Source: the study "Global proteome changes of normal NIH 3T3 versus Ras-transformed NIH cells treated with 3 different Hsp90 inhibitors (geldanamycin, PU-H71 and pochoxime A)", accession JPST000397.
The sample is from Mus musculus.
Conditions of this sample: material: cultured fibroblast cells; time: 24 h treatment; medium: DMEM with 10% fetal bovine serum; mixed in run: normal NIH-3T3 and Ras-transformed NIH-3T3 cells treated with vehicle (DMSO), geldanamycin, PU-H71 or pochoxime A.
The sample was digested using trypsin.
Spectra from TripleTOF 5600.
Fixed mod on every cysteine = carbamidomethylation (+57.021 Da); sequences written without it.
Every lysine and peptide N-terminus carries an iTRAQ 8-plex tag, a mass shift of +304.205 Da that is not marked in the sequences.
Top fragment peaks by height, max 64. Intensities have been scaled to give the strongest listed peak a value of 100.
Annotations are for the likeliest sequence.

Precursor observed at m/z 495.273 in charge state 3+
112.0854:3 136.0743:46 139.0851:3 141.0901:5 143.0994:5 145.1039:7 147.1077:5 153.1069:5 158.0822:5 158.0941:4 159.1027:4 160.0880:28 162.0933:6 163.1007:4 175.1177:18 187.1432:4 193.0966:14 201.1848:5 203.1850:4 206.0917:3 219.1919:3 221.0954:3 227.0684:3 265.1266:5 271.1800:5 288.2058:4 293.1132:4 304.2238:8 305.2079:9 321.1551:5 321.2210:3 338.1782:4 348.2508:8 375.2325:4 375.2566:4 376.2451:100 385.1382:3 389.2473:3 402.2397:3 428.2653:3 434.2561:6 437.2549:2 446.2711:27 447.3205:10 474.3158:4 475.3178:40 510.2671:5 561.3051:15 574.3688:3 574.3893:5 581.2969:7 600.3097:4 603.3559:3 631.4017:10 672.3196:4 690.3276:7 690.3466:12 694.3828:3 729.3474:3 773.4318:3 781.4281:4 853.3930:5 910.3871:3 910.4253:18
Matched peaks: y1 175.12; y2 288.21; y3 389.25; y4 446.27; y5 561.31; y6 690.35; y7 853.39; y8 910.43; b1 376.25; b2 475.32; b3 574.39; b4 631.40; y1-NH3 158.09; y2-NH3 271.18; y4-H2O 428.27; y6-H2O 672.32; a1 348.25; a2 447.32; int YE 293.11; immonium R-NH3 112.09; immonium Y 136.07
Match: AVVGYEDGTIR
Confidence: 0.99
Other candidates: -
Formula: C58[13C]7H106N17[15N]O21
Theoretical neutral mass: 1482.7985 Da
Bonds covered: 10 of 10
Source protein: Angio-associated migratory cell protein (Aamp, J3QN89)
Observed mass: 1482.797 Da